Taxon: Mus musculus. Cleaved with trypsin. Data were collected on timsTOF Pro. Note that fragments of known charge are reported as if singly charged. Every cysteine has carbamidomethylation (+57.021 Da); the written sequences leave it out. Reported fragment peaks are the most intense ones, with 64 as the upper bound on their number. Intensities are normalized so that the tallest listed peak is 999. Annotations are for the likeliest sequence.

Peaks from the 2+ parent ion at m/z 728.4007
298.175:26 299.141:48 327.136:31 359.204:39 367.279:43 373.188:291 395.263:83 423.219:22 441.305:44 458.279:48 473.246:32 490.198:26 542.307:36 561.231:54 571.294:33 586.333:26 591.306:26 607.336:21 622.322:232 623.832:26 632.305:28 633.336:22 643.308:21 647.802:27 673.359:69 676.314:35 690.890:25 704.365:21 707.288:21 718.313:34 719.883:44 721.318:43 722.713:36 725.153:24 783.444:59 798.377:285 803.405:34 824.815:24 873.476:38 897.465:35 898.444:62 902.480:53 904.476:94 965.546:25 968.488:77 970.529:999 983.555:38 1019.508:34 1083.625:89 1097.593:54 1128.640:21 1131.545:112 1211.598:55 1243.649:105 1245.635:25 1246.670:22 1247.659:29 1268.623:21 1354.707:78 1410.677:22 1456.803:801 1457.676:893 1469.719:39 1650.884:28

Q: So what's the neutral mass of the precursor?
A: 1454.787 Da = 2 × (m/z − 1.00728).

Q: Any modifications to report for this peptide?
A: Yes, it bears lactylation on K6.

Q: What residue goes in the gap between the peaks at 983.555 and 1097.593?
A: The match is asparagine (N): gap 114.038, residue mass 114.043.

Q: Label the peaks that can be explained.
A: y3 (359.204) | y4 (473.246) | y5 (586.333) | y6 (673.359) | y7 (873.476) | y8 (970.529) | y9 (1083.625) | y9(2+) (542.307) | y10 (1243.649) | y10(2+) (622.322) | b3 (373.188) | b6 (783.444) | b8 (983.555) | b9 (1097.593) | b8-18 (965.546) | precursor-17(2+) (719.883) | internal-CIPK[Lactyl] (571.294)

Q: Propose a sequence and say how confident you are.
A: VICIPK[Lactyl]SINPSR
Match probability: 90%

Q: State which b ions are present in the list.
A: b3, b6, b8 and b9.